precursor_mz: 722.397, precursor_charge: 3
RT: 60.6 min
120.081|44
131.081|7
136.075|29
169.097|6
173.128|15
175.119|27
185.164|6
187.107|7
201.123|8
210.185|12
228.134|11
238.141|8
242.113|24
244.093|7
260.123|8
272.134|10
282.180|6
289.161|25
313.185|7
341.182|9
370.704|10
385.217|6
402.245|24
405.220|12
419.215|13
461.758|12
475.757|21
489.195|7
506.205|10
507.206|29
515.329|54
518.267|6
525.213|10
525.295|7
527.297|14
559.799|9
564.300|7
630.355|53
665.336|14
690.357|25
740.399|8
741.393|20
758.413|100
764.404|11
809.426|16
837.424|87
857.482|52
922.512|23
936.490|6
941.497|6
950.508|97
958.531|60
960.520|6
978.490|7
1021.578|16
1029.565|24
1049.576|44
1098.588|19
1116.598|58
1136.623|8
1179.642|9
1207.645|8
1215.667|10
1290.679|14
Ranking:
- LRQEYFLVSATVQDILNR, near certain
Calculated mass: 2164.1641 Da | Share of listed intensity explained: 85%
Assignments:
m/z 120.081: immonium F
m/z 136.075: immonium Y
m/z 169.097: int(VS-H2O)
m/z 173.128: int(TV-CO)
m/z 175.119: y1
m/z 187.107: int(VS)
m/z 201.123: int(TV)
m/z 228.134: int(VQ)
m/z 242.113: int(SAT-H2O)
m/z 244.093: int(QD)
m/z 260.123: int(SAT)
m/z 272.134: y2-NH3
m/z 289.161: y2
m/z 370.704: y6-H2O 2+
m/z 385.217: y3-NH3
m/z 402.245: y3
m/z 419.215: b6 2+
m/z 475.757: b7 2+
m/z 515.329: y4
m/z 525.295: b8 2+
m/z 527.297: b4
m/z 559.799: b9-H2O 2+
m/z 630.355: y5
m/z 690.357: b5
m/z 740.399: y6-H2O
m/z 741.393: y6-NH3
m/z 758.413: y6
m/z 809.426: a6
m/z 837.424: b6
m/z 857.482: y7
m/z 922.512: a7
m/z 941.497: y8-NH3
m/z 950.508: b7
m/z 958.531: y8
m/z 1021.578: a8
m/z 1029.565: y9
m/z 1049.576: b8
m/z 1098.588: y10-H2O
m/z 1116.598: y10
m/z 1179.642: a10
m/z 1207.645: b10
m/z 1215.667: y11
m/z 1290.679: b11-H2O

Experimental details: The digest was prepared with trypsin. How were the spectra acquired? On Q Exactive, using HCD.